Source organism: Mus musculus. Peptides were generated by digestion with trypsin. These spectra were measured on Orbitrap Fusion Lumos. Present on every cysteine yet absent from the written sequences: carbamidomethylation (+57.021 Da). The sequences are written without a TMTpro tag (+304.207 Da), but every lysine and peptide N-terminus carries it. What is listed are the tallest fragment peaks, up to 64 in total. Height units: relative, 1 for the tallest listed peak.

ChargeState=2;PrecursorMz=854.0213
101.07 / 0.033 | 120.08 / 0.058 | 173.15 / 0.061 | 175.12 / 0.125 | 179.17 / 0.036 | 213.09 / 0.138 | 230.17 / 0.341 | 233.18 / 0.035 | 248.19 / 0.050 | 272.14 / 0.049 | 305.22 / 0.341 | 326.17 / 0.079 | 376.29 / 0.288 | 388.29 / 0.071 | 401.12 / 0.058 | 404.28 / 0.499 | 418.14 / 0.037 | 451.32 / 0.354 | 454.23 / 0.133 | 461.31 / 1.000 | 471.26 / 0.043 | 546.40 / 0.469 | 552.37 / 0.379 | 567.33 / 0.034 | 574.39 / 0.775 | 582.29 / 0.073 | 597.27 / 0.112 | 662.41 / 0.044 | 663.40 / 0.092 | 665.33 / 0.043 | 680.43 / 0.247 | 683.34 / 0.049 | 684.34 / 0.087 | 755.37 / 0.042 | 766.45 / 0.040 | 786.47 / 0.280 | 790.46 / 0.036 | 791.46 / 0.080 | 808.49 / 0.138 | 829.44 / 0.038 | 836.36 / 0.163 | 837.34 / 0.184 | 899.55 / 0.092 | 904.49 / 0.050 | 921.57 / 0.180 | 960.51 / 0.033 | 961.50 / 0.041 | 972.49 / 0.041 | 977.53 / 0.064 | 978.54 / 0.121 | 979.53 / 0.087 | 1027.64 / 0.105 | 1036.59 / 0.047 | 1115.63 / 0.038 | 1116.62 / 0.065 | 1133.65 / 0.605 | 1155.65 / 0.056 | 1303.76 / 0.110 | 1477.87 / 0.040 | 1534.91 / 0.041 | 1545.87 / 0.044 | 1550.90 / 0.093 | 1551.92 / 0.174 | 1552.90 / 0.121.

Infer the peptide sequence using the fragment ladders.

The 2+ precursor at m/z 854.0213 corresponds to a neutral mass of 1706.028 Da.

y series from the C-terminal end, starting value H2O + H+ (19.018):
y1 451.32: +432.30 = K(+304.21)
y2 552.37: +101.05 = T
y3 680.43: +128.06 = Q
y4 808.49: +128.06 = Q
y5 921.57: +113.08 = L/I
y6 1036.59: +115.02 = D
y7 1133.65: +97.06 = P
y9 1303.76: +170.11 = a gap (could be A + V, or G + L/I, in either order)
MH+ exceeds the last y ion by 403.28, corresponding to V with the terminal +304.21

b series read N-terminus first; origin at a proton (1.007):
b1 404.28: +403.27 = V with the terminal +304.21
b2 461.31: +57.03 = G
b3 574.39: +113.08 = L/I
b5 786.47: +212.08 = a gap (could be D + P, in either order)
b6 899.55: +113.08 = L/I

Peptide: VGIPDLQQTK | calculated mass: 1706.022 Da. The ladders do not distinguish L from I.

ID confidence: 99%
Fragment annotation: 101.07 -> Q immonium, 213.09 -> internal PD, 305.22 -> intact tag, 326.17 -> internal IPD, 376.29 -> a1, 404.28 -> b1, 451.32 -> y1, 454.23 -> internal PDLQ, 461.31 -> b2, 471.26 -> internal LQQT, 546.40 -> a3, 552.37 -> y2, 567.33 -> y7++, 574.39 -> b3, 582.29 -> internal PDLQQ, 662.41 -> y3-H2O, 663.40 -> y3-NH3, 680.43 -> y3, 683.34 -> internal PDLQQT, 786.47 -> b5, 791.46 -> y4-NH3, 808.49 -> y4, 899.55 -> b6, 921.57 -> y5, 1036.59 -> y6, 1115.63 -> y7-H2O, 1116.62 -> y7-NH3, 1133.65 -> y7, 1303.76 -> y9